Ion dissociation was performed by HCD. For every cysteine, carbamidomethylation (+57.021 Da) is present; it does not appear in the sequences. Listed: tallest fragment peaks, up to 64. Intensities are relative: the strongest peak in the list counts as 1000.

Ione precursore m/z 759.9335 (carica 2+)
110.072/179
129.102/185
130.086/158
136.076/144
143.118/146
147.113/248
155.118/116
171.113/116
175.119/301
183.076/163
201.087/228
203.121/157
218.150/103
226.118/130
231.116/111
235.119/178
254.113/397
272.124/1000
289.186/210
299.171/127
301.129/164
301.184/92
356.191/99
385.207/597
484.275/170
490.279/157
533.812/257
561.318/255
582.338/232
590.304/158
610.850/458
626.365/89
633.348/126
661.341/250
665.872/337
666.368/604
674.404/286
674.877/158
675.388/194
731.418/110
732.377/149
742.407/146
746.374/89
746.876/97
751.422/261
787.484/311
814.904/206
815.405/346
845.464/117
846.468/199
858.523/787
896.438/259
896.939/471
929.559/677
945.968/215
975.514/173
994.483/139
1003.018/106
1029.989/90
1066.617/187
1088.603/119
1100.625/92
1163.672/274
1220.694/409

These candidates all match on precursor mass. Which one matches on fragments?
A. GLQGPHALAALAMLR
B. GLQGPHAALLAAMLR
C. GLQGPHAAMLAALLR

Answer: B

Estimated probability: 0.99
Annotation:
m/z 175.119: y1
m/z 490.279: y4
m/z 561.318: y5
m/z 674.404: y6
m/z 787.484: y7
m/z 858.523: y8
m/z 929.559: y9
m/z 1066.617: y10
m/z 533.812: y10++
m/z 1163.672: y11
m/z 582.338: y11++
m/z 1220.694: y12
m/z 610.850: y12++
m/z 674.877: y13++
m/z 731.418: y14++
m/z 171.113: b2
m/z 299.171: b3
m/z 356.191: b4
m/z 590.304: b6
m/z 661.341: b7
m/z 732.377: b8
m/z 845.464: b9
m/z 1100.625: b12
m/z 666.368: y13-NH3++
m/z 143.118: a2
m/z 633.348: a7
m/z 751.422: p-NH3++
m/z 235.119: int. PH
m/z 110.072: imm. H